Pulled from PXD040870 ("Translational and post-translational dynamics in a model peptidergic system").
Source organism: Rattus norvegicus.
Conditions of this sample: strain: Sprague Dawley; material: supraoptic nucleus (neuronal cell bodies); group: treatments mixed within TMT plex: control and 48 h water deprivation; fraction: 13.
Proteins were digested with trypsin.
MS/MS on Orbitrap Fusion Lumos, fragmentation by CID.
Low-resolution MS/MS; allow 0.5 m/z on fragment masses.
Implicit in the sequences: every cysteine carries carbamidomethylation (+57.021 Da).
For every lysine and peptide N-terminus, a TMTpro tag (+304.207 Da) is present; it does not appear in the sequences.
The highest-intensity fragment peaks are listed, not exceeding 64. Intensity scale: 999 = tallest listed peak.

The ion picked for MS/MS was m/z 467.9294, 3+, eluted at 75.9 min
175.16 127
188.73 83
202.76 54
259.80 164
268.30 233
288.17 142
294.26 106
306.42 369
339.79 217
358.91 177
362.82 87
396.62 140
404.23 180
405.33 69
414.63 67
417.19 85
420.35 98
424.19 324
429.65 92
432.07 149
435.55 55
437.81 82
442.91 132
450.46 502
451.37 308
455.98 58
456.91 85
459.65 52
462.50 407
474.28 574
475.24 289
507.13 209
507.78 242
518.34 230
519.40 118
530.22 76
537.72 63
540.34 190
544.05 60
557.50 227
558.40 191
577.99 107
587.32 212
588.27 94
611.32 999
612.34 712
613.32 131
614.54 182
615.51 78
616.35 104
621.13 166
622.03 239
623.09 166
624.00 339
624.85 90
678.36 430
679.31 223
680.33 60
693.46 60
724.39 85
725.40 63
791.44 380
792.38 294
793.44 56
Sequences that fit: {"VNCLHWIR": "99%"}
Elemental formula: C57[13C]7H101N17[15N]2O14S; Precursor mass error: -0.6 ppm; Backbone bonds with an ion: 7 of 7; Observed mass: 1400.766 Da; Order not shown by the fragments: none
Assigned peaks:
| m/z | ion |
|---|---|
| 175.16 | y1 |
| 288.17 | y2 |
| 474.28 | y3 |
| 611.32 | y4 |
| 306.42 | y4^2+ |
| 724.39 | y5 |
| 362.82 | y5^2+ |
| 442.91 | y6^2+ |
| 404.23 | b1 |
| 518.34 | b2 |
| 678.36 | b3 |
| 791.44 | b4 |
| 614.54 | b7^2+ |
| 405.33 | b1 isotope |
| 679.31 | b3 isotope |